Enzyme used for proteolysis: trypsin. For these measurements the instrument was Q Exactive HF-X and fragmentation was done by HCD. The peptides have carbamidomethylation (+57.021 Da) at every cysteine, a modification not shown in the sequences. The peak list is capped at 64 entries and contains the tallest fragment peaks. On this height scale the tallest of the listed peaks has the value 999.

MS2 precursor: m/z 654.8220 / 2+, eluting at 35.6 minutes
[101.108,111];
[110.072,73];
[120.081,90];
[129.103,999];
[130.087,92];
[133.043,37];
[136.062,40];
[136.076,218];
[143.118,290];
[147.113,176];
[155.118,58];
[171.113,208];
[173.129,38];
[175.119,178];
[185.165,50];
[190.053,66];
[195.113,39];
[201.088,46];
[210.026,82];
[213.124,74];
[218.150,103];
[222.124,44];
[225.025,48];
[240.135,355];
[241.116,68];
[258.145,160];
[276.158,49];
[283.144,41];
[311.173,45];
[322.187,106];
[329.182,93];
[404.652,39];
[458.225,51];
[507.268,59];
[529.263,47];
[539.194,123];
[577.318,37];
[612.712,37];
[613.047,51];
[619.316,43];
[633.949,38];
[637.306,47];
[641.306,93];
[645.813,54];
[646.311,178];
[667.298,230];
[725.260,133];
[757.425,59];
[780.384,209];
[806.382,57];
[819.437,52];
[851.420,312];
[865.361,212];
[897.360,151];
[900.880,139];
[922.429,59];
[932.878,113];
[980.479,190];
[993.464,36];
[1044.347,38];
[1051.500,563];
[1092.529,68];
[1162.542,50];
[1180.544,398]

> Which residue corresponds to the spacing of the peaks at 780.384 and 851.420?
Peak-to-peak difference 71.036; matches alanine (A), residue mass 71.037.

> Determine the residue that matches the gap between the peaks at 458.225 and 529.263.
The difference is 71.038, which corresponds to alanine (A), residue mass 71.037.

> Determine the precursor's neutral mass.
1307.629 Da, obtained as 2 × (m/z − 1.00728).

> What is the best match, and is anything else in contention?
KEAEALCNAFR
Conf.: secure

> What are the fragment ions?
mz,ion
101.11,a1
120.08,F immonium
133.04,C(cam) immonium
175.12,y1
201.09,internal EA
240.14,b2-H2O
241.12,b2-NH3
258.15,b2
311.17,b3-H2O
322.19,y2
329.18,b3
458.23,b4
507.27,y4
529.26,b5
645.81,prec-H2O²⁺
646.31,prec-NH3²⁺
667.30,y5
780.38,y6
851.42,y7
1051.50,y9
1162.54,y10-H2O
1180.54,y10